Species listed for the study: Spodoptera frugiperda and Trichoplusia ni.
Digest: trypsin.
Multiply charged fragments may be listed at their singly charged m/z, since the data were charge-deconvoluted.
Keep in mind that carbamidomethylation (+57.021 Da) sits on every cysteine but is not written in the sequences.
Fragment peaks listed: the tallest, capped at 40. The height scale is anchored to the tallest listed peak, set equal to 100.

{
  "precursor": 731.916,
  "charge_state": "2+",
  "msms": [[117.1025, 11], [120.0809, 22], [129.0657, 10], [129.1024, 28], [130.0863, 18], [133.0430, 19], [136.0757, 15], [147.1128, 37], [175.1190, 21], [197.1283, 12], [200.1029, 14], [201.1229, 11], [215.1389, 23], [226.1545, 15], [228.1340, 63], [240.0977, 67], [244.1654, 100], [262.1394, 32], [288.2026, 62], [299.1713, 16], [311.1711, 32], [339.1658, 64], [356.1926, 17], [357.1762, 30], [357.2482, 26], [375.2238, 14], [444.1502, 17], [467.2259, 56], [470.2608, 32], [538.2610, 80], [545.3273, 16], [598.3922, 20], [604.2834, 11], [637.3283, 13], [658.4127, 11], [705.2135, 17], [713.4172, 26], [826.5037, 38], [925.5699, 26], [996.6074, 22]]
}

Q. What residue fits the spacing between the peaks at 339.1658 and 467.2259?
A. Observed difference: 128.0601. Matching residue: glutamine (Q). Residue mass: 128.0586.

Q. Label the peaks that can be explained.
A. {"244.1654": "y2+", "538.2610": "b5+", "240.0977": "b2+", "339.1658": "b3+", "228.1340": "int(QV)", "467.2259": "b4+", "826.5037": "y8+", "147.1128": "y1+", "311.1711": "a3+", "357.1762": "int(IDAG)", "129.1024": "y1-H2O+", "357.2482": "y3+", "713.4172": "y7+", "925.5699": "y9+", "996.6074": "y10+", "598.3922": "y6+", "130.0863": "y1-NH3+", "356.1926": "int(QVQ)", "299.1713": "int(VQA)", "226.1545": "y2-H2O+", "200.1029": "int(QA)", "637.3283": "b6+", "129.0657": "int(AG)"}

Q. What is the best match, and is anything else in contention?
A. {"[Gln->pyro-Glu]-QQVQAVIDAGLLPK": "confident"}

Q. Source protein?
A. Importin subunit alpha (LOC126912176, A0A2H1V517, Spodoptera frugiperda), residues 356 to 369.

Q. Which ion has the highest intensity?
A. m/z 244.1654 corresponds to y2+, i.e. the last 2 residues (PK), charge 1+.

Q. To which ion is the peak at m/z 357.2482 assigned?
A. For m/z 357.2482, the assignment is y3+: the last 3 residues (LPK), charge 1+.

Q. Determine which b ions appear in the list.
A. b2, b3, b4, b5 and b6.